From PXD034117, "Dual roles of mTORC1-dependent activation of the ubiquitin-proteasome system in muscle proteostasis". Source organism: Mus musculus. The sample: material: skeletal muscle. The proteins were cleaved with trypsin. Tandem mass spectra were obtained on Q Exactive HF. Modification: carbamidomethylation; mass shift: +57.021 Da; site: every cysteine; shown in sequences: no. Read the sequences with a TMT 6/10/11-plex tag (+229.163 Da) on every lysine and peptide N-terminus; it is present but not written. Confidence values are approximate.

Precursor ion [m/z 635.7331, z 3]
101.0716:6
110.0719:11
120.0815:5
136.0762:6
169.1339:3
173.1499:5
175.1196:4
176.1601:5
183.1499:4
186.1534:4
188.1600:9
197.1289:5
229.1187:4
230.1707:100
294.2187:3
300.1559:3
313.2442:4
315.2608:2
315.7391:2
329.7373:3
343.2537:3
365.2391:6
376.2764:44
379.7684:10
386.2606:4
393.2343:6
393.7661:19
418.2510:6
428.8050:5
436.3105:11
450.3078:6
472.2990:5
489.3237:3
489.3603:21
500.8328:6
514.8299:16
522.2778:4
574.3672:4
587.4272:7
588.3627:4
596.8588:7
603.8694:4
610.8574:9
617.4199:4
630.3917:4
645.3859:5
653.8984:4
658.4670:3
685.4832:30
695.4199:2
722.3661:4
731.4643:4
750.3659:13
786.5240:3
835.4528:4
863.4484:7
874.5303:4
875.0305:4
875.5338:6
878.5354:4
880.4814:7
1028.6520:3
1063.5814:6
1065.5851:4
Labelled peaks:
376.2764 → y1
489.3603 → y2
685.4832 → y4
393.2343 → b1
522.2778 → b2
750.3659 → b4
863.4484 → b5
610.8574 → b6++
365.2391 → a1
722.3661 → a4
835.4528 → a5
136.0762 → Y immonium
230.1707 → intact tag
Best candidate: YENNLKPVLK
ID confidence: almost certain
Modifications: only the fixed ones
Elemental formula: C80[13C]12H152N17[15N]3O22
Theoretical neutral mass: 1904.1704 Da
Matched intensity: 48%
Protein: ATP-binding cassette sub-family C member 9 (Abcc9, P70170)
Position in protein: 1318-1327
Precursor neutral mass: 1904.177 Da